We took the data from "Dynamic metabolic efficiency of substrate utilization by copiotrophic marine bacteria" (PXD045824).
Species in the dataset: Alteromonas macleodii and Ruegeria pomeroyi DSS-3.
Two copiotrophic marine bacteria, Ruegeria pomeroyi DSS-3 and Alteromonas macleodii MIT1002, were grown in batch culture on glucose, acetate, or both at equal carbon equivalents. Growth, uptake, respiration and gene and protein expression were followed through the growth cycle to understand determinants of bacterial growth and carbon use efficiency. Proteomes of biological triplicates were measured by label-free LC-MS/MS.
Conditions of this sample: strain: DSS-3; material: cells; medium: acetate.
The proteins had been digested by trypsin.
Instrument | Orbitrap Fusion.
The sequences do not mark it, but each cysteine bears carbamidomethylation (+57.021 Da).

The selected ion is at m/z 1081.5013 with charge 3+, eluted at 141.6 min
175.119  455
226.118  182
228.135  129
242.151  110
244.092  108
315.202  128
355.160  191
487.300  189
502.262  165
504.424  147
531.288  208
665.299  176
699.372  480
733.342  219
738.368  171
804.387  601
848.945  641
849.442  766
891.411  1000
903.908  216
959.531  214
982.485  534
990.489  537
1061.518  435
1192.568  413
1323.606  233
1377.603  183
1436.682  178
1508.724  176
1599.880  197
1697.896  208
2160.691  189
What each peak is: {"y1": 175.119, "y4": 531.288, "y6": 733.342, "y7": 804.387, "y8": 891.411, "y9": 990.489, "y10": 1061.518, "y11": 1192.568, "y12": 1323.606, "y13": 1436.682, "b16^2": 903.908, "int(QP)": 226.118, "int(NI)": 228.135, "int(QD)": 244.092, "int(EQP)": 355.160}
Call: TEQPTHPMTPQDCLVAIMMAVSASDENIR (very likely, 90%)
Mods: only the fixed ones; Calculated monoisotopic mass: 3241.4876 Da; Precursor mass error: -1.7 ppm; Bond coverage: 10 of 28; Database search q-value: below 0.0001; From protein: Co-chaperone DjlA N-terminal domain-containing protein (SPO0452, Q5LW90); Protein positions: 2-30